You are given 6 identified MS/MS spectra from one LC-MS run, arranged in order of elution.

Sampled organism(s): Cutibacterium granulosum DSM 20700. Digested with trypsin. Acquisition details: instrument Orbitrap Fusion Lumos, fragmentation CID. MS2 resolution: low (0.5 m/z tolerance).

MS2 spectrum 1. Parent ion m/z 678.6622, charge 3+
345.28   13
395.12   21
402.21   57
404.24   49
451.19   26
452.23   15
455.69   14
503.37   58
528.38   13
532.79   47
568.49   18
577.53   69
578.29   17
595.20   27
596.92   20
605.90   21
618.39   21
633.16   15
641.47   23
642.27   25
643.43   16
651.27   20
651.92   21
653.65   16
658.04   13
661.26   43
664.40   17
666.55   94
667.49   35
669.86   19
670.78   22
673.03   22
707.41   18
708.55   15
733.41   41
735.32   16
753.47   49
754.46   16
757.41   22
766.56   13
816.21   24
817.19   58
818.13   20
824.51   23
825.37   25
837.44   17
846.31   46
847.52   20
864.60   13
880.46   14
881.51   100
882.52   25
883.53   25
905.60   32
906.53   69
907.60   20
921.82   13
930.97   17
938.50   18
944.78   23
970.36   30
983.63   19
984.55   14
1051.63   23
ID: HAQTGSASAGEGVGASYTGGLR
Confidence: 90%
PTMs: none
Chemical formula: C83H132N28O32
Bonds covered: 7 of 21
Species: Cutibacterium granulosum
Neutral mass: 2032.965 Da
Assigned peaks: 345.28 is y3, 402.21 is y4, 503.37 is y5, 568.49 is b13-18^2, 577.53 is b13^2, 605.90 is b14^2, 641.47 is b15^2, 666.55 is y6, 667.49 is y6 isotope, 673.03 is precursor-18^3, 753.47 is y7, 754.46 is y7 isotope, 766.56 is b17^2, 817.19 is b18^2, 824.51 is y8, 881.51 is y9, 882.52 is y9 isotope

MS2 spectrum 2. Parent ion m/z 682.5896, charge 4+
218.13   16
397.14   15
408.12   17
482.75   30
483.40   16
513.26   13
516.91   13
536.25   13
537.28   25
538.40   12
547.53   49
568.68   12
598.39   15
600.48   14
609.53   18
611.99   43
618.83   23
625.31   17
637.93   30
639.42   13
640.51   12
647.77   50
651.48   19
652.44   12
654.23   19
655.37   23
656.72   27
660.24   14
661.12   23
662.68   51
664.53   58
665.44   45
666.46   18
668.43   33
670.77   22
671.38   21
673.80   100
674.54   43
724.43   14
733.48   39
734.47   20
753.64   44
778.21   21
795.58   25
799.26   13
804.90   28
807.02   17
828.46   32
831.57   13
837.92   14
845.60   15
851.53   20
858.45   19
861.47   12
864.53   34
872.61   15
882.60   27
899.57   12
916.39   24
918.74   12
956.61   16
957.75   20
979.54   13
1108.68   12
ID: HGSDIDRVHEIMDEEGRHTPVVAK
Confidence: 90%
PTMs: none
Chemical formula: C114H183N37O39S
Bonds covered: 8 of 23
Neutral mass: 2726.329 Da
Assigned peaks: 218.13 is y2, 397.14 is b4, 482.75 is y9^2, 513.26 is y5, 547.53 is y10^2, 611.99 is y11^2, 625.31 is b6, 753.64 is b13^2, 864.53 is y23^3, 882.60 is b15^2

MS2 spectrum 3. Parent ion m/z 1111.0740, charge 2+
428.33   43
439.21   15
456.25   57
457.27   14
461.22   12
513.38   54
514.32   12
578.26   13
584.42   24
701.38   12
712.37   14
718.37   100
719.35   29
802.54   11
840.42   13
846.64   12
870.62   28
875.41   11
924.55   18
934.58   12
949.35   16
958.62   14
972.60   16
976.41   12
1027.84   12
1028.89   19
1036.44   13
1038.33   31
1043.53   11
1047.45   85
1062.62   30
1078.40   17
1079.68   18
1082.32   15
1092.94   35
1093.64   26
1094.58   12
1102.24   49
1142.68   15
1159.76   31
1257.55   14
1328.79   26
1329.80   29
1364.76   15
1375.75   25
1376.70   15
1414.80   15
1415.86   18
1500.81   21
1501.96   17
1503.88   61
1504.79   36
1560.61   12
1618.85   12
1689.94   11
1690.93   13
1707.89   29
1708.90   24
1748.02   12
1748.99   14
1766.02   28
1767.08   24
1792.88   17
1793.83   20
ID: RLADFDLQAESESLRETIK
Confidence: 90%
PTMs: none
Chemical formula: C95H157N27O34
Bonds covered: 6 of 18
Species: Cutibacterium granulosum
Neutral mass: 2220.133 Da
Assigned peaks: 428.33 is a4, 439.21 is b4-17, 456.25 is b4, 457.27 is b4 isotope, 701.38 is b6-17, 718.37 is b6, 719.35 is b6 isotope, 846.64 is y7, 958.62 is y8-17, 1038.33 is b18^2, 1062.62 is y9, 1102.24 is precursor-18^2, 1142.68 is b10-17, 1159.76 is b10, 1375.75 is b12, 1376.70 is b12 isotope, 1503.88 is y13, 1504.79 is y13 isotope, 1618.85 is y14, 1748.02 is y15-18, 1748.99 is y15-17, 1766.02 is y15, 1767.08 is y15 isotope

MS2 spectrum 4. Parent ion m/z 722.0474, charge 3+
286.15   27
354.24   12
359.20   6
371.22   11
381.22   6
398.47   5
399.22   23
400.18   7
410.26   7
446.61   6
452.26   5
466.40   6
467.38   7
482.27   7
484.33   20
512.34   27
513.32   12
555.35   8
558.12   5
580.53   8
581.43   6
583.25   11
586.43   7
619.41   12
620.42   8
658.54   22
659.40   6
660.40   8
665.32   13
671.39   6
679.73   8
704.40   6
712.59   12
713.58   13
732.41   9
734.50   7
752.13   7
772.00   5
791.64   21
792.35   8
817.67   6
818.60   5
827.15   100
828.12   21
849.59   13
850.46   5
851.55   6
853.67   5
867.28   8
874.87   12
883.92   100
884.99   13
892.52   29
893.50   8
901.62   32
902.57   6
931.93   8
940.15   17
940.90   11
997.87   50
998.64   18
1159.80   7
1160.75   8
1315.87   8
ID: GLDLLAEHPNVIC(cam)LHTFSK
Confidence: 99%
PTMs: carbamidomethylation on C13
Chemical formula: C97H154N26O28S
Bonds covered: 12 of 18
Neutral mass: 2163.120 Da
Assigned peaks: 286.15 is b3, 371.22 is a4, 399.22 is b4, 400.18 is b4 isotope, 482.27 is y4, 484.33 is a5, 512.34 is b5, 513.32 is b5 isotope, 580.53 is b11^2, 583.25 is b6, 619.41 is y5, 658.54 is y11^2, 712.59 is b7, 732.41 is y6, 791.64 is y13^2, 827.15 is y14^2, 849.59 is b8, 850.46 is b8 isotope, 883.92 is y15^2, 892.52 is y7, 893.50 is y7 isotope, 940.15 is y16^2, 997.87 is y17^2, 1159.80 is b11, 1315.87 is y11

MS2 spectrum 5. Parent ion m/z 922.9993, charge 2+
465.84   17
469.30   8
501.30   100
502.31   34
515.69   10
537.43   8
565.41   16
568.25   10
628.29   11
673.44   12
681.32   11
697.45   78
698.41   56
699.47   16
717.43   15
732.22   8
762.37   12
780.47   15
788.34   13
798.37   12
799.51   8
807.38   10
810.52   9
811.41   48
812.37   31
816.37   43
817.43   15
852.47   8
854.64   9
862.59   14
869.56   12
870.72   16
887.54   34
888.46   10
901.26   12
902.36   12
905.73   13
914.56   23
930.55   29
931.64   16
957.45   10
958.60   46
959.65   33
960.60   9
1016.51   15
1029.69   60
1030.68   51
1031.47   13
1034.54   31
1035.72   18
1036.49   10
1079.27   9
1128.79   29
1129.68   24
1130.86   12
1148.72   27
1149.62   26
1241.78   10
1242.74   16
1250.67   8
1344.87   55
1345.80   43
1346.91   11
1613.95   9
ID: ASSSSALLVAFNPVPTAGR
Confidence: 90%
PTMs: none
Chemical formula: C81H133N23O26
Bonds covered: 8 of 18
Neutral mass: 1843.984 Da
Assigned peaks: 501.30 is y5, 502.31 is y5 isotope, 697.45 is y7, 717.43 is b8, 798.37 is b9-18, 799.51 is b9-18 isotope, 811.41 is y8, 812.37 is y8 isotope, 816.37 is b9, 817.43 is b9 isotope, 869.56 is b10-18, 887.54 is b10, 888.46 is b10 isotope, 958.60 is y9, 959.65 is y9 isotope, 1016.51 is b11-18, 1029.69 is y10, 1034.54 is b11, 1035.72 is b11 isotope, 1128.79 is y11, 1129.68 is y11 isotope, 1148.72 is b12, 1241.78 is y12, 1344.87 is b14, 1345.80 is b14 isotope, 1613.95 is b17

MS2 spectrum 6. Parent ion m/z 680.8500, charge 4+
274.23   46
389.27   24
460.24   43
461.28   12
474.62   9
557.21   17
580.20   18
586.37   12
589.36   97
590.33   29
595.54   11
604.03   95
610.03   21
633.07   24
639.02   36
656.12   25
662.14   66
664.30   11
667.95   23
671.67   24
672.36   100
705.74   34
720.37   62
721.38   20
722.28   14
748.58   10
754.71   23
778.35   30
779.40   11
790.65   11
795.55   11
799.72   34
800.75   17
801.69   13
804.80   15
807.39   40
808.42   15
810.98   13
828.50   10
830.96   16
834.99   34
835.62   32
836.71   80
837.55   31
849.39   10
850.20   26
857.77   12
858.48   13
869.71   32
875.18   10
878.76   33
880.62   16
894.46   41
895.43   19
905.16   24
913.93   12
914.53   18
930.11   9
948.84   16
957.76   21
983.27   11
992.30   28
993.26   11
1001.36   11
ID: HILVQVVDDVAGHTLASASSMEADVR
Confidence: 99%
PTMs: none
Chemical formula: C115H190N34O40S
Bonds covered: 11 of 25
Species: Cutibacterium granulosum
Neutral mass: 2719.371 Da
Assigned peaks: 274.23 is y2, 389.27 is y3, 460.24 is y4, 461.28 is y4 isotope, 589.36 is y5, 590.33 is y5 isotope, 595.54 is b11^2, 720.37 is y6, 721.38 is y6 isotope, 790.65 is b15-18^2, 799.72 is b15^2, 807.39 is y7, 808.42 is y7 isotope, 834.99 is b16^2, 878.76 is b17^2, 894.46 is y8, 895.43 is y8 isotope, 905.16 is b18-18^2, 913.93 is b18^2, 1001.36 is b20^2